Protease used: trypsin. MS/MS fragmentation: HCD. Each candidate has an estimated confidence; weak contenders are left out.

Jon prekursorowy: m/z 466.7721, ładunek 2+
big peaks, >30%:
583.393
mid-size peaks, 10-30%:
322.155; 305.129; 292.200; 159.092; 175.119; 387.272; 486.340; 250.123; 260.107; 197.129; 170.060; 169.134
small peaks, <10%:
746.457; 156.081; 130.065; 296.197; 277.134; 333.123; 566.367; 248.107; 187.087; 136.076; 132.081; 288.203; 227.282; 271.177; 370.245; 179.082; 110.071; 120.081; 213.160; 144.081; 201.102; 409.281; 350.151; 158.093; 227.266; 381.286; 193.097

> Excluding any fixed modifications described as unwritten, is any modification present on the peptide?
No reportable modification.

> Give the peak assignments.
175.119 [y(1) +R], 288.203 [y(2) +L], 387.272 [y(3) +V], 486.340 [y(4) +V], 583.393 [y(5) +P], 292.200 [y(5) 2+], 746.457 [y(6) +Y], 350.151 [b(2) +WY], 158.093 [y(1)-NH3], 271.177 [y(2)-NH3], 370.245 [y(3)-NH3], 566.367 [y(5)-NH3], 322.155 [a(2)], 169.134 [internal PV-CO], 197.129 [internal PV], 213.160 [internal VL], 296.197 [internal PVV], 409.281 [internal PVVL], 136.076 [imm(Y)], 159.092 [imm(W)]

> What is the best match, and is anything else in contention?
WYPVVLR
Assignment confidence: 99%

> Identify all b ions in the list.
b2.

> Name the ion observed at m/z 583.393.
That's y(5) at m/z 583.393, in other words the last 5 residues (PVVLR), charge 1+.

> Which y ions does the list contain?
y1, y2, y3, y4, y5 and y6.

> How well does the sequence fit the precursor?
m/z (calc) = 466.7713; error = +1.8 ppm.